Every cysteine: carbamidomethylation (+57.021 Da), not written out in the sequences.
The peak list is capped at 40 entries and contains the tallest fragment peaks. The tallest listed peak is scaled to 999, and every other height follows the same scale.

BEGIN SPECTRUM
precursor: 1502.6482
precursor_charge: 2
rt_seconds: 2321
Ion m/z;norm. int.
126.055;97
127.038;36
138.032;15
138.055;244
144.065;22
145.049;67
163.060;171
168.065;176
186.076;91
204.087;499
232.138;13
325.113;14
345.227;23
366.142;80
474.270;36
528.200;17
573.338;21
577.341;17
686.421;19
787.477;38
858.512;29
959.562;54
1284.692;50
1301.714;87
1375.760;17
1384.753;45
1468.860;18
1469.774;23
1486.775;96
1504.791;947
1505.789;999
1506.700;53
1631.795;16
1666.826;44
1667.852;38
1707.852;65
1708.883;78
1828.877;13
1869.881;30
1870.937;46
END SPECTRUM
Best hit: EN(HexNAc2Hex8)VTATLVELGR, probability 90%
Formula: C119H202N18O70 | Mass error: +0.6 ppm | Observed mass: 3003.282 Da
Ions assigned: 232.138 = y2; 345.227 = y3; 474.270 = y4; 573.338 = y5; 686.421 = y6; 787.477 = y7; 858.512 = y8; 959.562 = y9; 138.055 = HexNAc fragment; 144.065 = HexNAc fragment; 168.065 = HexNAc-2H2O; 186.076 = HexNAc-H2O; 204.087 = HexNAc; 366.142 = HexHexNAc; 528.200 = Hex2HexNAc; 1301.714 = Y0; 1504.791 = Y1; 1707.852 = Y2; 1505.789 = Y1 isotope

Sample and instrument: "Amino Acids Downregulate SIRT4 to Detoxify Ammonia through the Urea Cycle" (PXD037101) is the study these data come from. Biological source: Mus musculus. The digesting enzyme was trypsin. Mass spectrometer Orbitrap Fusion Lumos, fragmentation HCD.